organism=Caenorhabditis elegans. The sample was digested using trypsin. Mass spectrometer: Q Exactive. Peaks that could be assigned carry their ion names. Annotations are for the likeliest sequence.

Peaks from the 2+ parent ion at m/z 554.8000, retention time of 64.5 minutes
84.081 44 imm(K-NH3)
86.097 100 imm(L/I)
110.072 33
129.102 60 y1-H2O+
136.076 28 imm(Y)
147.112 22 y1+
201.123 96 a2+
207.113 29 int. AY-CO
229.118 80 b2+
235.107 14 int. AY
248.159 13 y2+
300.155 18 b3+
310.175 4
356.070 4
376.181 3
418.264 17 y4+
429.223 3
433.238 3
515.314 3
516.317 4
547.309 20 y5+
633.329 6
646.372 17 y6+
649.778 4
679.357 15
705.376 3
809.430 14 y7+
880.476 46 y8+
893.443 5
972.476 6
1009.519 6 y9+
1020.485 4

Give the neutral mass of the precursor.
That works out to 1107.585 Da: (m/z − 1.00728) × 2.

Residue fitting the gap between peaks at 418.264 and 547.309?
Here the gap is 129.045, a match for glutamate (E) with its residue mass of 129.043.

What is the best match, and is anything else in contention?
VEAYVEGLTK
P(correct): 0.99

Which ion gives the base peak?
That peak, m/z 86.097, is imm(L/I): the immonium ion of leucine or isoleucine.

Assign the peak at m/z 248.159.
m/z 248.159 = y2+; the last 2 residues (TK), charge 1+.